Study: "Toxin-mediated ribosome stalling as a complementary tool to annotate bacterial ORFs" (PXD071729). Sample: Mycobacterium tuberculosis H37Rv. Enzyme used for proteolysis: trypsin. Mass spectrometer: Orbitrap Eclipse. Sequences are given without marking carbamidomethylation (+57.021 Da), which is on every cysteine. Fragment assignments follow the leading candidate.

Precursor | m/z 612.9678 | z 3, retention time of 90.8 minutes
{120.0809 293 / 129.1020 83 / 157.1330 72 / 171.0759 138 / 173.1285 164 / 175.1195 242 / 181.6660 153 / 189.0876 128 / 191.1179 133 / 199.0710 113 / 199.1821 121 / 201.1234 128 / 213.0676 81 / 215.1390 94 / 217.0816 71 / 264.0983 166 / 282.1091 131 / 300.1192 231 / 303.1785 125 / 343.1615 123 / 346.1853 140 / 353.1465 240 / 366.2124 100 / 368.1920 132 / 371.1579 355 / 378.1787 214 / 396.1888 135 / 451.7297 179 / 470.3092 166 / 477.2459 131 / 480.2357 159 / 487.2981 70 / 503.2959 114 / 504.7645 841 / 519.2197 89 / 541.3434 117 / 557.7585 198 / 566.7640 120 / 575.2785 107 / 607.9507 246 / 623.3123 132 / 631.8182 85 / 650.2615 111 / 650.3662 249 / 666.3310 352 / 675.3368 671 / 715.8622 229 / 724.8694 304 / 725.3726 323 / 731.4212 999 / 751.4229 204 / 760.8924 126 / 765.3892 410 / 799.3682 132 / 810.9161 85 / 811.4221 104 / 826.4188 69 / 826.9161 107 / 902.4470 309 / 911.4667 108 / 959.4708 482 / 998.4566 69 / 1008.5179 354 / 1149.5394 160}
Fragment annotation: imm F at 120.08, internal SL-28 at 173.13, y1 at 175.12, a2 at 189.09, b2-18 at 199.07, internal SL at 201.12, b2 at 217.08, b3-18 at 300.12, y3 at 303.18, b4-18 at 371.16, y8^2+ at 451.73, y9^2+ at 480.24, y5 at 503.30, y10-17^2+ at 566.76, y11-17^2+ at 623.31, y11^2+ at 631.82, y6 at 650.37, y12-18^2+ at 666.33, y12^2+ at 675.34, y13-18^2+ at 715.86, y13^2+ at 724.87, y13^2+ M+1 at 725.37, y7 at 765.39, y15^2+ at 810.92, y15^2+ M+1 at 811.42, y8 at 902.45, y9 at 959.47, y10 at 1149.54
Proposed sequence: ESTAVSLW[Trp->Kynurenin]GHDFTVGAR
Probability correct: 90%
Calculated monoisotopic mass: 1835.8802 Da
Precursor mass error: +0.7 ppm
Backbone bonds with an ion: 12 of 16
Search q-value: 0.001
Source protein: Iron-dependent extradiol dioxygenase (hsaC, P9WNW7)
Precursor neutral mass: 1835.882 Da